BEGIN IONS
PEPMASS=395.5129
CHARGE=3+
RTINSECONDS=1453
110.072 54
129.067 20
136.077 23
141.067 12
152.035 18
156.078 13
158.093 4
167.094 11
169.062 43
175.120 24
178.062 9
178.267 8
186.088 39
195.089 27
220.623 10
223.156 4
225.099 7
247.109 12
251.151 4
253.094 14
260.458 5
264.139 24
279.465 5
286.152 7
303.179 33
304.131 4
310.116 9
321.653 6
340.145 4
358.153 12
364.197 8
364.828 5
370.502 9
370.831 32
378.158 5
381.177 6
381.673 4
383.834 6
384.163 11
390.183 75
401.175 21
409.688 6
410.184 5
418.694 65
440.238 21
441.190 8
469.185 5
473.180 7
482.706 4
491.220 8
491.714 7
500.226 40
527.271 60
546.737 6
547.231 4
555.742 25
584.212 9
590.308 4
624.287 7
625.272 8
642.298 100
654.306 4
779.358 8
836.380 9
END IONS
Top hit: GQYGHDSHQR
Chance of being right: 0.99
Formula: C48H69N19O17 | Calculated monoisotopic mass: 1183.5119 Da | Matched intensity: 76% | Source protein: Probable hydroxyacid dehydrogenase protein (RHE_CH00179, Q2KDT2) | Residues: 116-125
Peaks accounted for: 175.120 y1; 303.179 y2; 440.238 y3; 220.623 y3^2+; 527.271 y4; 264.139 y4^2+; 642.298 y5; 321.653 y5^2+; 779.358 y6; 390.183 y6^2+; 836.380 y7; 418.694 y7^2+; 279.465 y7^3+; 500.226 y8^2+; 186.088 b2; 286.152 y2-NH3; 624.287 y5-H2O; 625.272 y5-NH3; 381.177 y6-H2O^2+; 381.673 y6-NH3^2+; 409.688 y7-H2O^2+; 410.184 y7-NH3^2+; 491.220 y8-H2O^2+; 491.714 y8-NH3^2+; 555.742 y9-NH3^2+; 169.062 b2-NH3; 158.093 a2; 167.094 int GH-CO; 195.089 int GH; 225.099 int SH; 253.094 int HD; 310.116 int GHD; 358.153 int YGH; 473.180 int YGHD; 110.072 immonium H; 136.077 immonium Y

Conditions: The sample comes from Rhizobium etli CFN 42. Experimental condition: strain: CFN42; material: bacteroids from root nodules; setting: symbiosis with Phaseolus vulgaris; time: 18 days post-inoculation. Proteolysis was carried out with trypsin. MS/MS on LTQ, fragmentation by HCD.